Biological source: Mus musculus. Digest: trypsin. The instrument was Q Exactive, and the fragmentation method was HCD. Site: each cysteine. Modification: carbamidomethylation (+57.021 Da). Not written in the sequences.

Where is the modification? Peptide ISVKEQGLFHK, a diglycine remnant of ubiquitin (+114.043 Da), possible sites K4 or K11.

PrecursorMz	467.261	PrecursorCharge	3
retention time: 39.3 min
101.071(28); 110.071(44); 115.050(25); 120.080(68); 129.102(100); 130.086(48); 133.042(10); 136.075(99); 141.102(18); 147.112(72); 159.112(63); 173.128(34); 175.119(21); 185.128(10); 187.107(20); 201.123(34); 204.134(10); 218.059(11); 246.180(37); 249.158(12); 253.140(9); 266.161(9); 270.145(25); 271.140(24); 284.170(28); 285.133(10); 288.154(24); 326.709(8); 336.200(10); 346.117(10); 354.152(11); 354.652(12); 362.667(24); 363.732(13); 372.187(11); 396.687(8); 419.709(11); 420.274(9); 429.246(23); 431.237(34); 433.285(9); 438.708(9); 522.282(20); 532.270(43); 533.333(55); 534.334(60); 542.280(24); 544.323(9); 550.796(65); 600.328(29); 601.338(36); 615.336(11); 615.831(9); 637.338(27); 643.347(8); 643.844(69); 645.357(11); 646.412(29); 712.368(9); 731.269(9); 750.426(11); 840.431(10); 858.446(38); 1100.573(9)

Putting the modification on K4 matches y1 at 147.112, y5 at 601.338 and y7 at 858.446; putting it on K11 does not. The site is K4: ISVK(gg)EQGLFHK.

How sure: 0.99
Labelled peaks:
  147.112 y1
  284.170 y2
  431.237 y3
  544.323 y4
  601.338 y5
  858.446 y7
  1100.573 y8
  550.796 y8++
  600.328 y9++
  643.844 y10++
  201.123 b2
  129.102 y1-H2O
  130.086 y1-NH3
  266.161 y2-H2O
  712.368 y6-NH3
  840.431 y7-H2O
  542.280 y8-NH3++
  173.128 a2
  429.246 SVK(gg) internal
  101.071 Imm-Q
  110.071 Imm-H
  120.080 Imm-F